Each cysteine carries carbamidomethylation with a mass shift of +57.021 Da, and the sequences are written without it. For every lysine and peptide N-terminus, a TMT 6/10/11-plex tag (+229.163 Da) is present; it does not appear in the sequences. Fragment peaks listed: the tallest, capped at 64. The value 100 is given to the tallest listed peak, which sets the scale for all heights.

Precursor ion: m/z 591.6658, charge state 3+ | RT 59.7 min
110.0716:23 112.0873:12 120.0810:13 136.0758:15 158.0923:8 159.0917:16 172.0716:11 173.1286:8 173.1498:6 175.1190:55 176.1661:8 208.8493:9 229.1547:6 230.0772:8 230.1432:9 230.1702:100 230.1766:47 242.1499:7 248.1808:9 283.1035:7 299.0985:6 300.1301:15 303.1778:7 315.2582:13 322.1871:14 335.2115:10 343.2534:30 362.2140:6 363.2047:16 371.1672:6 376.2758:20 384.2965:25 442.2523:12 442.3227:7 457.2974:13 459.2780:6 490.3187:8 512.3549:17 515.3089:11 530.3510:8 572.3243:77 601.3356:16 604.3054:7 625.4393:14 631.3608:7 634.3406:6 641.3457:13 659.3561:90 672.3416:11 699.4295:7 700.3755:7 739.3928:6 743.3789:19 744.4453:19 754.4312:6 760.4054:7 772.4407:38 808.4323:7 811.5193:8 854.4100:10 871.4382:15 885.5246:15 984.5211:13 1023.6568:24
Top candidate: LNDSILQATEQRR [confident]
Mods: only the fixed ones
Monoisotopic mass: 1771.9743 Da
Precursor mass error: +0.7 ppm
Intensity explained: 58%
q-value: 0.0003
Protein: Desmoplakin (DSP, P15924)
Protein positions: 1256-1268
Taxon: Homo sapiens
Order taken from the database: A8-E10, Q11-R12
Ions assigned:
110.0716 23 n/a
112.0873 12 imm(R-NH3)
120.0810 13 n/a
136.0758 15 n/a
158.0923 8 y(1)-NH3
159.0917 16 n/a
172.0716 11 n/a
173.1286 8 n/a
173.1498 6 n/a
175.1190 55 y(1)
176.1661 8 n/a
208.8493 9 n/a
229.1547 6 n/a
230.0772 8 int ND
230.1432 9 y(3)++
230.1702 100 tag ion
230.1766 47 n/a
242.1499 7 int LQ
248.1808 9 n/a
283.1035 7 n/a
299.0985 6 n/a
300.1301 15 n/a
303.1778 7 n/a
315.2582 13 a(1)
322.1871 14 n/a
335.2115 10 n/a
343.2534 30 b(1)
362.2140 6 n/a
363.2047 16 n/a
371.1672 6 n/a
376.2758 20 n/a
384.2965 25 n/a
442.2523 12 y(3)-NH3
442.3227 7 n/a
457.2974 13 b(2)
459.2780 6 y(3)
490.3187 8 n/a
512.3549 17 n/a
515.3089 11 n/a
530.3510 8 n/a
572.3243 77 b(3)
601.3356 16 y(10)++
604.3054 7 n/a
625.4393 14 n/a
631.3608 7 a(4)
634.3406 6 n/a
641.3457 13 b(4)-H2O
659.3561 90 b(4)
672.3416 11 y(5)-NH3
699.4295 7 n/a
700.3755 7 n/a
739.3928 6 n/a
743.3789 19 y(6)-NH3
744.4453 19 a(5)
754.4312 6 b(5)-H2O
760.4054 7 y(6)
772.4407 38 b(5)
808.4323 7 n/a
811.5193 8 n/a
854.4100 10 n/a
871.4382 15 y(7)-NH3
885.5246 15 b(6)
984.5211 13 y(8)-NH3
1023.6568 24 n/a

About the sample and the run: The material is from Homo sapiens. Conditions of this sample: run type: fraction series; material: cells; fraction: 4. The protein sample was treated with trypsin for digestion. Instrument used: Q Exactive HF. Fragmentation used: HCD.